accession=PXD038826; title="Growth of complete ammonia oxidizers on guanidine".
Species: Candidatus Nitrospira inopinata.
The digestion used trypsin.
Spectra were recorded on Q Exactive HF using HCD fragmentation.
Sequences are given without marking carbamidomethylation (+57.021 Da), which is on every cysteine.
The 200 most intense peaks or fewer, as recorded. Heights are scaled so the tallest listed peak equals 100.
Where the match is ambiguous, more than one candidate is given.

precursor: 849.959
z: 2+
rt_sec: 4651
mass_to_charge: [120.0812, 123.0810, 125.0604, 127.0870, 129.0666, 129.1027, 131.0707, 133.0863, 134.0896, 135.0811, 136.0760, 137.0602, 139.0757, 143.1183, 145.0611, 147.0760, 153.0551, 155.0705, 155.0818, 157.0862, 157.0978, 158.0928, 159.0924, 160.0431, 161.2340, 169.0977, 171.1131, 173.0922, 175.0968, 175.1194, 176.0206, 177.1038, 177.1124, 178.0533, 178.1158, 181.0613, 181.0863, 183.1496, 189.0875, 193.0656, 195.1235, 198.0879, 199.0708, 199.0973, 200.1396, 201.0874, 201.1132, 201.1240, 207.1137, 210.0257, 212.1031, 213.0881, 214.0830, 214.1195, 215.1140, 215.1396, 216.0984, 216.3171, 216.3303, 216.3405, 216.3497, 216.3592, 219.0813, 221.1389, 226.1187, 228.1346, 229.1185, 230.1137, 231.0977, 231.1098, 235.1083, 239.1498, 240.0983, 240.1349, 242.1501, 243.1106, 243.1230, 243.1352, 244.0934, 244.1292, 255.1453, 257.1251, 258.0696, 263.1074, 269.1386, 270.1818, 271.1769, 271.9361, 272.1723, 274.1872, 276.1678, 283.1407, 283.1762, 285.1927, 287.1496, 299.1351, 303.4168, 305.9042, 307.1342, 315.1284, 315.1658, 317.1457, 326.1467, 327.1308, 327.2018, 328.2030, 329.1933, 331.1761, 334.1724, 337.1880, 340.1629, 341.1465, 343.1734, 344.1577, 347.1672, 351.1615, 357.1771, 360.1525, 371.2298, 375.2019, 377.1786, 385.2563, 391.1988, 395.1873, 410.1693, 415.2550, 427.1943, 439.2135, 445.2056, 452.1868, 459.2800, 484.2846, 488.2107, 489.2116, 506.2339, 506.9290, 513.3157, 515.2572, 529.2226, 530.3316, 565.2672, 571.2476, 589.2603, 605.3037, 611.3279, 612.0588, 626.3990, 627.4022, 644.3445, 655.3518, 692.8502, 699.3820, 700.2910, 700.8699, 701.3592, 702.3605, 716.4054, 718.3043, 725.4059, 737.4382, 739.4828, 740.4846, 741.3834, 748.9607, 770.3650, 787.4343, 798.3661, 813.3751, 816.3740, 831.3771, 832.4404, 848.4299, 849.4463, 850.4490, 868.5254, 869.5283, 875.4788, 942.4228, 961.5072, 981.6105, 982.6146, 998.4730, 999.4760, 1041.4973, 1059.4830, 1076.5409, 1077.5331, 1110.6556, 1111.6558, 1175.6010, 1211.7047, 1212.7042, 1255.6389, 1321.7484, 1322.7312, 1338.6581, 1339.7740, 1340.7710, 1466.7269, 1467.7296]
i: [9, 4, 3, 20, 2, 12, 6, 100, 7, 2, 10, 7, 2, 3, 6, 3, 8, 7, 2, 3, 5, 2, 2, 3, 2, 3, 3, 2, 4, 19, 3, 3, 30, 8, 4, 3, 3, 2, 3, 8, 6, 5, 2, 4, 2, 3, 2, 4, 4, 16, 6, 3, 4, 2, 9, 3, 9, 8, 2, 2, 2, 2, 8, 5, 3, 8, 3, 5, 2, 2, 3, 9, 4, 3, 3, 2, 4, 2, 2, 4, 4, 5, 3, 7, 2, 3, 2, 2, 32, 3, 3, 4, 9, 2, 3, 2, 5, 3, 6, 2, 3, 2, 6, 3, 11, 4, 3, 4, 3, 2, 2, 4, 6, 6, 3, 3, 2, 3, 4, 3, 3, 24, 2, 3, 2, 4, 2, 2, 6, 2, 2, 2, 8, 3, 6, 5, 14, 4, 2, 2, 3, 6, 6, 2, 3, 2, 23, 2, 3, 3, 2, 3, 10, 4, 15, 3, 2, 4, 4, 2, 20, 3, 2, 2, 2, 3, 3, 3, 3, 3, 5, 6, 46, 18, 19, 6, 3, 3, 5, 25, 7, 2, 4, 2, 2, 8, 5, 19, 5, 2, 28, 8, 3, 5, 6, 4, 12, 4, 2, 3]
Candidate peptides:
1. (carb)-TSQQTELEILQLPR 0.90
Mods: carbamylation on the N-terminus
Molecular formula: C72H123N21O26
Bond coverage: 12 of 13
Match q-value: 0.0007
Source protein: Putative Outer membrane lipoprotein Slp (Modular protein) (NITINOP_2632, A0A0S4KYZ2)
Position in protein: 77-90
Species: Candidatus Nitrospira
Measured neutral mass: 1697.903 Da
Fragment assignments:
* 145.0611 = b1
* 158.0928 = y1-NH3
* 175.1194 = y1
* 214.0830 = b2-H2O
* 255.1453 = y2-NH3
* 272.1723 = y2
* 326.1467 = int SQQ-H2O
* 344.1577 = int SQQ
* 360.1525 = b3
* 385.2563 = y3
* 445.2056 = int SQQT
* 488.2107 = b4
* 489.2116 = b4 iso1
* 513.3157 = y4
* 571.2476 = b5-H2O
* 589.2603 = b5
* 626.3990 = y5
* 627.4022 = y5 iso1
* 700.2910 = b6-H2O
* 718.3043 = b6
* 725.4059 = y12-H2O++
* 739.4828 = y6
* 740.4846 = y6 iso1
* 813.3751 = b7-H2O
* 868.5254 = y7
* 869.5283 = y7 iso1
* 942.4228 = b8-H2O
* 981.6105 = y8
* 982.6146 = y8 iso1
* 1110.6556 = y9
* 1111.6558 = y9 iso1
* 1211.7047 = y10
* 1212.7042 = y10 iso1
* 1321.7484 = y11-H2O
* 1322.7312 = y11-NH3